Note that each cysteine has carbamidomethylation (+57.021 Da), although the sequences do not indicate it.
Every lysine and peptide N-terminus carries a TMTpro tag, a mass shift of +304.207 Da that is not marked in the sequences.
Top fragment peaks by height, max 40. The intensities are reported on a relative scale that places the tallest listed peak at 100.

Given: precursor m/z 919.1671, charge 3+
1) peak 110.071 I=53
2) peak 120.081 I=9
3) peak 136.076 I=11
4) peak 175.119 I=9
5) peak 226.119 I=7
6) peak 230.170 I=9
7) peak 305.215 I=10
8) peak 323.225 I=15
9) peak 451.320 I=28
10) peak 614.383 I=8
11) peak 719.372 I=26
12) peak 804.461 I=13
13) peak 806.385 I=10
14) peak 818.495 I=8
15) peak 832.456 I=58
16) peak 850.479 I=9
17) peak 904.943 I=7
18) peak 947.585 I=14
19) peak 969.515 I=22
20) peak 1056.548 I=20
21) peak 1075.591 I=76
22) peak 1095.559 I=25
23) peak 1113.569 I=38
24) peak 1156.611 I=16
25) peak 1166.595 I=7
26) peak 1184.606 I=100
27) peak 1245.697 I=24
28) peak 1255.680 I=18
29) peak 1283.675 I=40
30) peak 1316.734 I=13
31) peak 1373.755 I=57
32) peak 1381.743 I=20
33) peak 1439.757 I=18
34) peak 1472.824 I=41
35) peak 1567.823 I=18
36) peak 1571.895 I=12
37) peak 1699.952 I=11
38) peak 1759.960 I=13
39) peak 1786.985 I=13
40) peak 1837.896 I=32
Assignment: EGPMIHSGAVVGAGLPQFQSISLR (firm)
Modified residues: only the fixed ones
Formula: C116[13C]7H200N32[15N]2O35S
Theoretical neutral mass: 2754.4812 Da
Precursor mass error: -0.6 ppm
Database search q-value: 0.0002
Source protein: Chloride channel protein (Clcn6, A6IU39)
Species: Rattus norvegicus
Observed mass: 2754.479 Da
Order taken from the database: E1-M4, P16-Q17, F18-L23
Labelled peaks:
- 175.119: y1 +R
- 850.479: y7
- 1075.591: y9 +PQ
- 1245.697: y11 +GL
- 1316.734: y12 +A
- 1373.755: y13 +G
- 1472.824: y14 +V
- 1571.895: y15 +V
- 1699.952: y17 +GA
- 1786.985: y18 +S
- 719.372: b4
- 832.456: b5 +I
- 969.515: b6 +H
- 1056.548: b7 +S
- 1113.569: b8 +G
- 1184.606: b9 +A
- 1283.675: b10 +V
- 1439.757: b12 +VG
- 1567.823: b14 +AG
- 1095.559: b8-H2O
- 1166.595: b9-H2O
- 1759.960: b16-H2O
- 804.461: a5
- 1156.611: a9
- 1255.680: a10
- 226.119: int(PQ)
- 110.071: imm H
- 120.081: imm F
- 305.215: cleaved tag

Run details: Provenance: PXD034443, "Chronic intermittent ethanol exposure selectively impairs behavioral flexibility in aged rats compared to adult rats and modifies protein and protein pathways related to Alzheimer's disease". Material from Rattus norvegicus was analysed. Recorded for this sample: material: hippocampus; time: aged (70 weeks old at start); tmt mix: ethanol gavage and water gavage rats; fraction: 8. The protease used was trypsin. Acquired on Q Exactive HF.